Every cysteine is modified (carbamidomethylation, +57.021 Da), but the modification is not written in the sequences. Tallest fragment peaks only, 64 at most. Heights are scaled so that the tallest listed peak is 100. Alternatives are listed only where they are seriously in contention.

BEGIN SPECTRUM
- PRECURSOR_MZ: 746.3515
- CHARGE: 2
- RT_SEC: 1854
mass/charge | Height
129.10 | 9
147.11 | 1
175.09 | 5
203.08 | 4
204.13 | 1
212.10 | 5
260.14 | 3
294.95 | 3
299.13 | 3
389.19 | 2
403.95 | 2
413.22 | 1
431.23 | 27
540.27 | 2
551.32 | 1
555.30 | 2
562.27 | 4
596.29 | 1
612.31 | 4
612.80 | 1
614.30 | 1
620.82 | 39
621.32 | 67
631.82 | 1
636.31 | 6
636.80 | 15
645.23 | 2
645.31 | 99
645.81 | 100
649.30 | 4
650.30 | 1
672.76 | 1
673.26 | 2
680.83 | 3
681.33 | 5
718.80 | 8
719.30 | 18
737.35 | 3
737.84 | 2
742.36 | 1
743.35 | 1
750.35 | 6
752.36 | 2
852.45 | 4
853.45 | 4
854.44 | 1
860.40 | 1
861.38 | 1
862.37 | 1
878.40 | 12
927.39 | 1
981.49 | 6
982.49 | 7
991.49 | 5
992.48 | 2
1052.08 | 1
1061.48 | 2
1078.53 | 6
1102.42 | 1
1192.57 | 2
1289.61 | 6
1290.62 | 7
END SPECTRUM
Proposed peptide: MAPNSLQTSM(ox)PGNK
Chance of being right: 60%
Also possible: MAPNSLQTSMP(ox)GNK, probability 40%
Positional isomers that this scan does not fully resolve.
From protein: Ameloblastin (AMBN, Q9NP70)
Protein positions: 418-431
Taxon: Homo sapiens
Precursor neutral mass: 1490.688 Da
Fragment annotation under the best match: 645.81 y12 2+ isotope, 645.31 y12 2+, 636.80 y12-NH3 2+, 878.40 y8, 129.10 y1-H2O, 1290.62 y12 isotope, 750.35 y7, 1078.53 y10, 1289.61 y12, 636.31 y12-H2O 2+, 681.33 y13 2+ isotope, 991.49 y9, 175.09 a2, 203.08 b2, 649.30 y6, 562.27 y5, 299.13 internal-PNS, 680.83 y13 2+, 737.35 p-H2O 2+, 1192.57 y11, 1061.48 y10-NH3, 737.84 p-NH3 2+, 596.29 b6-H2O, 614.30 b6, 860.40 y8-H2O, 861.38 y8-NH3, 742.36 b7, 147.11 y1

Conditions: Derived from Homo sapiens. Note that fragmentation was by HCD.